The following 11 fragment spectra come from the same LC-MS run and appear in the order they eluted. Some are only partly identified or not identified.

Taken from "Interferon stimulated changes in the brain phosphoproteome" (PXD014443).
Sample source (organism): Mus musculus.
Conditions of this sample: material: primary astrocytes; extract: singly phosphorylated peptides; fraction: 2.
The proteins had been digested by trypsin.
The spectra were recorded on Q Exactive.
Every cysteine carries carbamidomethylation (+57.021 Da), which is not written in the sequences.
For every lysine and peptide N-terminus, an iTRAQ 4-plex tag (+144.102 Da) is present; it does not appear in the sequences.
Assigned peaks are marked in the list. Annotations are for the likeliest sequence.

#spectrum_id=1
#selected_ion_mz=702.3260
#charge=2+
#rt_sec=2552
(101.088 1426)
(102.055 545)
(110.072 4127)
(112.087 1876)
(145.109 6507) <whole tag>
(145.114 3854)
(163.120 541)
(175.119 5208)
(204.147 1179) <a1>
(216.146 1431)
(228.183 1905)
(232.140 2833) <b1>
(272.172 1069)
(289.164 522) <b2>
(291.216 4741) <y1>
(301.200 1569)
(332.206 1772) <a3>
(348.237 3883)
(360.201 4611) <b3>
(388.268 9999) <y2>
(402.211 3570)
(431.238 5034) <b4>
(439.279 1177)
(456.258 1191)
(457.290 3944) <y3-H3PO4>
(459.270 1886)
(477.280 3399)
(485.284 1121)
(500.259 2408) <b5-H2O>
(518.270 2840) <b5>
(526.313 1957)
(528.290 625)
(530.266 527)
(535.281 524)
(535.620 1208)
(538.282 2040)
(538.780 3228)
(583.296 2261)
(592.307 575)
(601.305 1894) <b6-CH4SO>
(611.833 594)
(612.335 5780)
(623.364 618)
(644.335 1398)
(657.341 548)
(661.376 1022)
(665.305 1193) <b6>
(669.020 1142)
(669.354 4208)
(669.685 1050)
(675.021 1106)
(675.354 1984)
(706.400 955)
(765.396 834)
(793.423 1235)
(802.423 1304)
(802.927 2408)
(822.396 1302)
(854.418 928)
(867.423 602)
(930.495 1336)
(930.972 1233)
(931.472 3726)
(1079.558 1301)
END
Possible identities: {"SGAASM(+15.99)PSS(+79.97)PK": 0.90, "SGAASM(+15.99)PS(+79.97)SPK": 0.05}
Precursor mass error: -2.3 ppm | Protein's organism: Mus musculus

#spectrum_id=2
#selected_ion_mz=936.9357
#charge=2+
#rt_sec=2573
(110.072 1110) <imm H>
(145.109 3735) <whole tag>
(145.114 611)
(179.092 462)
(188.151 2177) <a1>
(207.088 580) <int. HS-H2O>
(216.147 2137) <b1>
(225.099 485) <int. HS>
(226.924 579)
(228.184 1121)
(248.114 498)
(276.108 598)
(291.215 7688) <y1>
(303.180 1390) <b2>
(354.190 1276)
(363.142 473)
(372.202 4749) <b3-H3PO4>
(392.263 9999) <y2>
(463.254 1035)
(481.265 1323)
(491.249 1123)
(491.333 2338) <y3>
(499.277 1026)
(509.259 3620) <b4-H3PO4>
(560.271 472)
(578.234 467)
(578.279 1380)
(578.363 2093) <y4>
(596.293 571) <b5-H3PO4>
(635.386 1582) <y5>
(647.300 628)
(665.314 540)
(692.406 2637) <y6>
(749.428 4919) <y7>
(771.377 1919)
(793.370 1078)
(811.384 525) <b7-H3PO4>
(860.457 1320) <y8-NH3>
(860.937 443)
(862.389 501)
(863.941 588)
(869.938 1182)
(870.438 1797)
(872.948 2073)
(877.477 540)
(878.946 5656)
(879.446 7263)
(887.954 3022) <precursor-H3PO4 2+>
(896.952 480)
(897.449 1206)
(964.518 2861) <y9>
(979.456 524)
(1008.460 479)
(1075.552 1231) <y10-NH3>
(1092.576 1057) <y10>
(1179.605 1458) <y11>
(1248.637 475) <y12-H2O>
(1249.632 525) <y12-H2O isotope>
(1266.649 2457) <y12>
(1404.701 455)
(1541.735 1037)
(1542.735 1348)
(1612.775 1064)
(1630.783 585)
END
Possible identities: {"ASS(+79.97)HSSQSQGGGSVTK": 0.95}
Precursor mass error: -2.7 ppm | Protein's organism: Mus musculus

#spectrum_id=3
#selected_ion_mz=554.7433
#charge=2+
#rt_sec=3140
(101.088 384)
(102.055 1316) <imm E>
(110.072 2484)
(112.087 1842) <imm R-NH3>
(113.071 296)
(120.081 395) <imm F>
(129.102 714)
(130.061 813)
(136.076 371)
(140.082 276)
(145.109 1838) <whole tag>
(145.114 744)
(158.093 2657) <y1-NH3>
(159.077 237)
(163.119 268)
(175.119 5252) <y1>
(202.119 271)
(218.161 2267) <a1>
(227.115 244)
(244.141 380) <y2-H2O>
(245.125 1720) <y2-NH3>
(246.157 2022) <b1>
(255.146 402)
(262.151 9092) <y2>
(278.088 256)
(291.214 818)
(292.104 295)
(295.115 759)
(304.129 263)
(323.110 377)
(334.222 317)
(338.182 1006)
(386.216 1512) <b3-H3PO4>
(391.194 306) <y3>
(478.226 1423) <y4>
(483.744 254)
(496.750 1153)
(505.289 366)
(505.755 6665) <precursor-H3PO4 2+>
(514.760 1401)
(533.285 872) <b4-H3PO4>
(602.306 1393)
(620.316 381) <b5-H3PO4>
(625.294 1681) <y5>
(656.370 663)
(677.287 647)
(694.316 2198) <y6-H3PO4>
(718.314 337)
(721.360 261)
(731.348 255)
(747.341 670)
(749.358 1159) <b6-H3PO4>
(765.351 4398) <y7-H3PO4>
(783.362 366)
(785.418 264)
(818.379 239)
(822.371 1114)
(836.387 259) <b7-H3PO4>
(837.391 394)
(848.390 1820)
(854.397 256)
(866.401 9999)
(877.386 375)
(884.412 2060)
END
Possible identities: {"TAS(+79.97)FSESR": 0.99}
Precursor mass error: +0.1 ppm | Protein's organism: Mus musculus

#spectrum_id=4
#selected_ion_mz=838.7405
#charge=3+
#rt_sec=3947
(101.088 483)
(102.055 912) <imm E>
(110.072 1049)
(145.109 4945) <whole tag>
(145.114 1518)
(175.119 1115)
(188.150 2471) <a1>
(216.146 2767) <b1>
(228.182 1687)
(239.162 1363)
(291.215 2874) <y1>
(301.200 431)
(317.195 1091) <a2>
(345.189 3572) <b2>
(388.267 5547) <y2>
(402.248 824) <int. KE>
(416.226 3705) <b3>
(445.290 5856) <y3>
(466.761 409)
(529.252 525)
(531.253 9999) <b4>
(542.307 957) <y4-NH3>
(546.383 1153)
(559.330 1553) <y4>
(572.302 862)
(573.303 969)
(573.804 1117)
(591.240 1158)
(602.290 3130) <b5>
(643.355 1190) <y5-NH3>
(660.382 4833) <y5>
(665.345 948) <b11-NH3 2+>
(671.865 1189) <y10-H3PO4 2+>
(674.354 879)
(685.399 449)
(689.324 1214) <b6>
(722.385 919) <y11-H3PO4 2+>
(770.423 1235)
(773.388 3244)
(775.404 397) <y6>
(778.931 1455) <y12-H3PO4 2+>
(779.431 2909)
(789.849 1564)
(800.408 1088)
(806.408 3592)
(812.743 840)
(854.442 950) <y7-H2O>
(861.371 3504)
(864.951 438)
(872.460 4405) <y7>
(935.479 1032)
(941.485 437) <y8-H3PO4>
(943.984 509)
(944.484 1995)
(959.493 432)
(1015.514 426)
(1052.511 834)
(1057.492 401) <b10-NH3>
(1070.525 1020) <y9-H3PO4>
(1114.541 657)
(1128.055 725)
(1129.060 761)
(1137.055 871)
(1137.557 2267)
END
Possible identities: {"AEADASGNLTKES(+79.97)PDTNGPK": 0.95}
Precursor mass error: -0.6 ppm | Protein's organism: Mus musculus

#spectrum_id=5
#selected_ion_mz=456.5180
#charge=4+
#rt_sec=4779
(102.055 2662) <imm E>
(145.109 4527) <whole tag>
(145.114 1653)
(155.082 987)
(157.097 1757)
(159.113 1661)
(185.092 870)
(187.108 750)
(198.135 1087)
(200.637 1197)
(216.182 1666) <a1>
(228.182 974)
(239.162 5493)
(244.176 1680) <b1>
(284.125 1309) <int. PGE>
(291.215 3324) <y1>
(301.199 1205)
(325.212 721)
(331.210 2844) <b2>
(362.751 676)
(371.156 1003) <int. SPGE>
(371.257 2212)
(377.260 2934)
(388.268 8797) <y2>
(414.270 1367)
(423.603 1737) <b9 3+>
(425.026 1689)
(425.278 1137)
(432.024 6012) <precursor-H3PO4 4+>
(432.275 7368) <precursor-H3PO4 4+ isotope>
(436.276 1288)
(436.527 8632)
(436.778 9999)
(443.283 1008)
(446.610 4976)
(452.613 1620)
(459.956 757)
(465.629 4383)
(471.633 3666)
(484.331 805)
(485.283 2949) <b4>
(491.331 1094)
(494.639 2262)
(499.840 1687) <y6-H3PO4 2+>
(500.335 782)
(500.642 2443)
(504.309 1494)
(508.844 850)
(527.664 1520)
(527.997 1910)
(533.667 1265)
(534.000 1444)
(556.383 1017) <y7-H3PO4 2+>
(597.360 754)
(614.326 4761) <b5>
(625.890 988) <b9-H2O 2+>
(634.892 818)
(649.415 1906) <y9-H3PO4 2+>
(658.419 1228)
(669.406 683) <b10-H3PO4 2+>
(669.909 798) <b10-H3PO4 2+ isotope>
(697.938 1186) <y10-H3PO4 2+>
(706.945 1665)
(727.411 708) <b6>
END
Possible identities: {"VSPGEILKRS(+79.97)PK": 0.99}
Precursor mass error: -0.8 ppm | Protein's organism: Mus musculus

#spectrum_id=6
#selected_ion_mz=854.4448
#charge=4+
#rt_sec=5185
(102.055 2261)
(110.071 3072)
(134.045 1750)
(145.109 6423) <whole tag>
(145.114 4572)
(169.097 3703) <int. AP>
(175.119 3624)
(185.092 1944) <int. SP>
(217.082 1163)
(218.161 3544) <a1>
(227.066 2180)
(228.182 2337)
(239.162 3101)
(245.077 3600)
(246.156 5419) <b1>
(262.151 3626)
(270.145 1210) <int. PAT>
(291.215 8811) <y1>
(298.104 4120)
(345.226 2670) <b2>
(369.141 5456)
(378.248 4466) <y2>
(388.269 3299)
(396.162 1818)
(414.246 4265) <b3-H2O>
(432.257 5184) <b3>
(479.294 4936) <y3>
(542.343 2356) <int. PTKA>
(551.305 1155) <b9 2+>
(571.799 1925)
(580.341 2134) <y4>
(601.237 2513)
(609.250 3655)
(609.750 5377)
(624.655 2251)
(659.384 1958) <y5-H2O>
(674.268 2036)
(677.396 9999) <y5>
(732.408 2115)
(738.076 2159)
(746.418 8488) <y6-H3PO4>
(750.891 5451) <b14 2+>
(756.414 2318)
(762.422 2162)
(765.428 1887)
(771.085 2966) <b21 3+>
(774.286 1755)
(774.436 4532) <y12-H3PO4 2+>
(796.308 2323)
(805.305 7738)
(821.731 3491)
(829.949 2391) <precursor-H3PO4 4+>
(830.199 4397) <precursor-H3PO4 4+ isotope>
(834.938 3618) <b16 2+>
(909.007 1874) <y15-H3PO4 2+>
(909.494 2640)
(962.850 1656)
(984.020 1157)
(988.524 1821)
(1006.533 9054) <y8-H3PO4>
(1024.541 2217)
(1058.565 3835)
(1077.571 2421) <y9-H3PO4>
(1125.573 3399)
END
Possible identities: {"TVSPSTIRDGPSSAPATPTKAPYS(+79.97)PTTSK": 0.99}
Precursor mass error: +1.6 ppm | Protein's organism: Mus musculus

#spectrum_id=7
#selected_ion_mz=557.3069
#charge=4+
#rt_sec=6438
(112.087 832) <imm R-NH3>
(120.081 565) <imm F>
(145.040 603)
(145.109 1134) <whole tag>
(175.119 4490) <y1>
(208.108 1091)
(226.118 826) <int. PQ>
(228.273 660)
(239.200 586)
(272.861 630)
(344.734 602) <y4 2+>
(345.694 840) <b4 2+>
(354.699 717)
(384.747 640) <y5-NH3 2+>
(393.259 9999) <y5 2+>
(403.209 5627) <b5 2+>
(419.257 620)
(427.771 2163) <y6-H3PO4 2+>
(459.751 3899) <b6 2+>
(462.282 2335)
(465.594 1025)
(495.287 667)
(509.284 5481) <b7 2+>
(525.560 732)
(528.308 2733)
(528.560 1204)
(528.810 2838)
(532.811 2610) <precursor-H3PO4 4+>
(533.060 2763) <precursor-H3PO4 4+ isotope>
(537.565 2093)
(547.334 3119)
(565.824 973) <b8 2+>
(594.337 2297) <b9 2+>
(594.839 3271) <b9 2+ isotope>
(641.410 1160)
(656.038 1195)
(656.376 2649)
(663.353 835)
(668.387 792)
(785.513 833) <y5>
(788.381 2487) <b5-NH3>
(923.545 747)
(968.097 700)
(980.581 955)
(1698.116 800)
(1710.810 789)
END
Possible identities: {"QNFRDLVLGSS(+79.97)PQLKR": 0.98}
Precursor mass error: +2.7 ppm | Protein's organism: Mus musculus

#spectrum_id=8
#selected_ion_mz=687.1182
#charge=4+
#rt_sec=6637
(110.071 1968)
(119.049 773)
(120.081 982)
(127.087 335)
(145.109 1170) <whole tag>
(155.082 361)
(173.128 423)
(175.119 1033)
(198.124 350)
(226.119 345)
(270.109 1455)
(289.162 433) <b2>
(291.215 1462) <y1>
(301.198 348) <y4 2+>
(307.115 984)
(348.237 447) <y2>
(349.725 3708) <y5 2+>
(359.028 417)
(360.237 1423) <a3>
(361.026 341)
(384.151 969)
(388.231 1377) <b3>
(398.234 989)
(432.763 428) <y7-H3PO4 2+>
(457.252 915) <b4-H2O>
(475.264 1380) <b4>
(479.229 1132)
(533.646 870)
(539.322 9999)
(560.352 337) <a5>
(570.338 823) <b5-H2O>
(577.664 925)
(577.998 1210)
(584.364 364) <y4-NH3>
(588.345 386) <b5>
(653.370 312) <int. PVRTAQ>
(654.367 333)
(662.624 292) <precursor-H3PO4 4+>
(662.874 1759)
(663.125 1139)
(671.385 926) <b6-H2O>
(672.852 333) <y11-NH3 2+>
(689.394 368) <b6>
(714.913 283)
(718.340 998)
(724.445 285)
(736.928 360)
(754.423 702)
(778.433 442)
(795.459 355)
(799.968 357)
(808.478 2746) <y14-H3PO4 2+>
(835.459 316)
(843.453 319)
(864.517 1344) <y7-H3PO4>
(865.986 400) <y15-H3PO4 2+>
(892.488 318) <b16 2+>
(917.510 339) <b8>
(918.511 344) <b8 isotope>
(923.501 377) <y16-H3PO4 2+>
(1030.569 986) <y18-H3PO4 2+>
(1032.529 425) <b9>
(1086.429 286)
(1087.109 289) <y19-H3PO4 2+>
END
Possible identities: {"SGVSITIDDPVRTAQVPS(+79.97)PPRGK": 0.99}
Precursor mass error: -1.0 ppm | Protein's organism: Mus musculus

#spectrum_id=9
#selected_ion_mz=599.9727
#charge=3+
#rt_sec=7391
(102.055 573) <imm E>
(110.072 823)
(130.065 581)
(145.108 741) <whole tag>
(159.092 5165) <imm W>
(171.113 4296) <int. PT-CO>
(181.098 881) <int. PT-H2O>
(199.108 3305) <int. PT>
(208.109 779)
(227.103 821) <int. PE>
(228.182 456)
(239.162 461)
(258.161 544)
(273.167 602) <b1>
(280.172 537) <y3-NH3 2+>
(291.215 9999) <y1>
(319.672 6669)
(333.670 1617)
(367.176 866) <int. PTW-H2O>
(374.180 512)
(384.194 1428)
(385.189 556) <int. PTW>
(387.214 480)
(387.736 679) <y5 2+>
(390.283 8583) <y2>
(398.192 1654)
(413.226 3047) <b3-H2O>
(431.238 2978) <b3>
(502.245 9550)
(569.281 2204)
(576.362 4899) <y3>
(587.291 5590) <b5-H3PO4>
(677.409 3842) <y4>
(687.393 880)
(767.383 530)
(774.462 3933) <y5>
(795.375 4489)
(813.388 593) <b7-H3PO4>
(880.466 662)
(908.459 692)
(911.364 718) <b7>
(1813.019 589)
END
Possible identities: {"QGTSS(+79.97)PELPTWVK": 0.60, "QGTS(+79.97)SPELPTWVK": 0.40}
Protein's organism: Mus musculus

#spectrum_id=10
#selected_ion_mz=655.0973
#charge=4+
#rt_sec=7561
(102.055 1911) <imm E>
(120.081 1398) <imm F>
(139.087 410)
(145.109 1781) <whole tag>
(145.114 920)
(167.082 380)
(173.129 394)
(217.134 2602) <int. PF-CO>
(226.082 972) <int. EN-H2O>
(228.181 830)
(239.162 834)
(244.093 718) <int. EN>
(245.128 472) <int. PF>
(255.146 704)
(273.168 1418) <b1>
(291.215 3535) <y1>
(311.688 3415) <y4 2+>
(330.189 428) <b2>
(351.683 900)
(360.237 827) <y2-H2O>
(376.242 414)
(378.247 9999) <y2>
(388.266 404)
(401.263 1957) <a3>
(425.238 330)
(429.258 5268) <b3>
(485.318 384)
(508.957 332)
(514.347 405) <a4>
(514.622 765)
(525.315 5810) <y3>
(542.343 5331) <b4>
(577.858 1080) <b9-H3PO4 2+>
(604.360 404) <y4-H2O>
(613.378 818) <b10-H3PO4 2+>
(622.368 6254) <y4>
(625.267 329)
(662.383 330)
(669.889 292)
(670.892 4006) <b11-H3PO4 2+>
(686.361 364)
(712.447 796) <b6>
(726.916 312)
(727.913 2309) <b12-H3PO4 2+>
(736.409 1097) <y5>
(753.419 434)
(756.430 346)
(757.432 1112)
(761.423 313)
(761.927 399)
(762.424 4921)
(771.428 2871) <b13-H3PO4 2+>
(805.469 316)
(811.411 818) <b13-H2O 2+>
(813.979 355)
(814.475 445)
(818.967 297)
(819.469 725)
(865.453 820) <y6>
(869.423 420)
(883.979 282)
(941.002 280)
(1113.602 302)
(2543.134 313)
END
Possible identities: {"QGVLLGTKS(+79.97)ADNSLENPFSK": 0.70, "QGVLLGT(+79.97)KSADNSLENPFSK": 0.30}
Protein's organism: Mus musculus

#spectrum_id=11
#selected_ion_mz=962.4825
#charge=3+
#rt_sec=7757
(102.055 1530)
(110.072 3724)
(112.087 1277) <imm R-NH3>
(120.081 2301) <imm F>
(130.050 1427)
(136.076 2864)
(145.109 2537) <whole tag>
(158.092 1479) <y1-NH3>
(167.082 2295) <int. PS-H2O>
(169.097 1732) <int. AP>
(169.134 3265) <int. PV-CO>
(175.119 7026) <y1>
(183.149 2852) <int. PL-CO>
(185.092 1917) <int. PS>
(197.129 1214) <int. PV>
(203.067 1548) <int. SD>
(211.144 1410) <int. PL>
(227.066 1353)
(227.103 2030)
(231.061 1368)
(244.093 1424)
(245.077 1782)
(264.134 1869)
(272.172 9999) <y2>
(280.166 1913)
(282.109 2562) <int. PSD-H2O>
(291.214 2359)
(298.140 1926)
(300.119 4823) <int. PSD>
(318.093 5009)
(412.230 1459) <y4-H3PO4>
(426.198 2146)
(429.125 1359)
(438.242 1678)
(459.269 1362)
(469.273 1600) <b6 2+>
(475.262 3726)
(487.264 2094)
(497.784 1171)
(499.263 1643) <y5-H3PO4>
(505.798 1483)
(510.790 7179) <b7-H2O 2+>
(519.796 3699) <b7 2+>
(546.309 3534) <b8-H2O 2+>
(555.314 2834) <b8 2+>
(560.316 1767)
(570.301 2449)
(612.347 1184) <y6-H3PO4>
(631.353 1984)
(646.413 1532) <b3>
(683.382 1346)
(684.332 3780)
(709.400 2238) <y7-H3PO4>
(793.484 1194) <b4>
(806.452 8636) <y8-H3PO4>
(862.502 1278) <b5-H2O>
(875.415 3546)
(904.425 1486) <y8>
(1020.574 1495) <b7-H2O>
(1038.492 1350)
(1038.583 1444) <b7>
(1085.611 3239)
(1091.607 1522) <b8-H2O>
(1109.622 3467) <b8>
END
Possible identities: {"KTQFSGTAPVPSDPLS(+79.97)PPLSAS(+79.97)PR": 0.70, "KTQFSGTAPVPS(+79.97)DPLSPPLSAS(+79.97)PR": 0.20}
Protein's organism: Mus musculus